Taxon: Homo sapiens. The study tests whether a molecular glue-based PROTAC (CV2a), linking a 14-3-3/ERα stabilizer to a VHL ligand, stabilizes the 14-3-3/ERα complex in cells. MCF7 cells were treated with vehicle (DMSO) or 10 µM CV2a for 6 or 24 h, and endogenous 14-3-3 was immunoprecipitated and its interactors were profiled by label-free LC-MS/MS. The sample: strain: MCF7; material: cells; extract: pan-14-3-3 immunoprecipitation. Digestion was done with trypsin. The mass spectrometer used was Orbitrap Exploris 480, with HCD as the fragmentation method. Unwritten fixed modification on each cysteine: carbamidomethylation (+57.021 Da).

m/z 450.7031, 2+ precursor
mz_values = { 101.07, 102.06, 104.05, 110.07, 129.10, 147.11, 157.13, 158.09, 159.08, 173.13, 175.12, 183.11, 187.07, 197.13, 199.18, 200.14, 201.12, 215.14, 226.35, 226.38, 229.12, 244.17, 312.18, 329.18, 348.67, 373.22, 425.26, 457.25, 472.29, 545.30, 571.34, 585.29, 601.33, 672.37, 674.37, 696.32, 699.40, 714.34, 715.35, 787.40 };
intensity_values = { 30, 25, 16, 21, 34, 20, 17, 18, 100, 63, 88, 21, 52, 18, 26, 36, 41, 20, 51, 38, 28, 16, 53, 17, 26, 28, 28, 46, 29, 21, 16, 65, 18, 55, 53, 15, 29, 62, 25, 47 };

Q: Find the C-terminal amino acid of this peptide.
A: Arginine [R].

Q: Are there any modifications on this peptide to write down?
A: No reportable modification.

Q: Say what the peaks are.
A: 175.12 (y1 +R) | 312.18 (y2 +H) | 425.26 (y3 +L) | 585.29 (y4 +C) | 714.34 (y5 +E) | 187.07 (b2 +DA) | 158.09 (y1-NH3) | 696.32 (y5-H2O) | 348.67 (y5-H2O^2) | 159.08 (a2) | 102.06 (imm(E)) | 110.07 (imm(H))

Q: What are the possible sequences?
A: DAECLHR [confident, 99%]

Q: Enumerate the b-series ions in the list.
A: b2.